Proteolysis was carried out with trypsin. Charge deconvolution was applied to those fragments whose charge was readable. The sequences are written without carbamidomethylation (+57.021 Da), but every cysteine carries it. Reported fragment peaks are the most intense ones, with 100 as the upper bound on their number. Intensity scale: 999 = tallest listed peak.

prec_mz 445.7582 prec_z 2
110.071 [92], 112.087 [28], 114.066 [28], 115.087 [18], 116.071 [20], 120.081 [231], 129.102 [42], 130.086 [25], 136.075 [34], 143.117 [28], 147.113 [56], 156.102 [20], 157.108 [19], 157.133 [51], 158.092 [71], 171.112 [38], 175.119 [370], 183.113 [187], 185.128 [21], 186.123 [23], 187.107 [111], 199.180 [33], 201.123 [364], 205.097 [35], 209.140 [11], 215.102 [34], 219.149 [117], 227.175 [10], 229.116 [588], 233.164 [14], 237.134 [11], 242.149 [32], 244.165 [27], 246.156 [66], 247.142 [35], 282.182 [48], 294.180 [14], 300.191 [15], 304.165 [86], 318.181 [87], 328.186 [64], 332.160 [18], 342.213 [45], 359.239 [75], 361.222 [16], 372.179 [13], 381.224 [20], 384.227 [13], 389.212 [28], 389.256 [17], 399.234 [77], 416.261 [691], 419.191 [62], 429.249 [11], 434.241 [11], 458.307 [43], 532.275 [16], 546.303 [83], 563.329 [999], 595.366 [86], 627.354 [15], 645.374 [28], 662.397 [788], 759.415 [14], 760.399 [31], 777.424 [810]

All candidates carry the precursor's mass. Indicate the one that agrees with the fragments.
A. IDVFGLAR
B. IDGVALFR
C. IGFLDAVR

Option A: IDVFGLAR. b and y ions matched: 11 for A, 5 for B and 6 for C.

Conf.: 99%
Fragment assignments: 112.087 imm R-NH3, 120.081 imm F, 143.117 internal-GL-CO, 157.108 y1-H2O, 157.133 internal-LA-CO, 158.092 y1-NH3, 171.112 internal-GL, 175.119 y1, 185.128 internal-LA, 187.107 internal-DV-CO, 201.123 a2, 205.097 internal-FG, 215.102 internal-DV, 219.149 internal-VF-CO, 229.116 b2, 242.149 internal-GLA, 246.156 y2, 247.142 internal-VF, 300.191 a3, 304.165 internal-VFG, 318.181 internal-FGL, 328.186 b3, 342.213 y3-NH3, 359.239 y3, 389.212 y7++, 399.234 y4-NH3, 416.261 y4, 419.191 internal-DVFG, 532.275 b5, 546.303 y5-NH3, 563.329 y5, 627.354 b6-H2O, 645.374 y6-NH3, 662.397 y6, 759.415 y7-H2O, 760.399 y7-NH3, 777.424 y7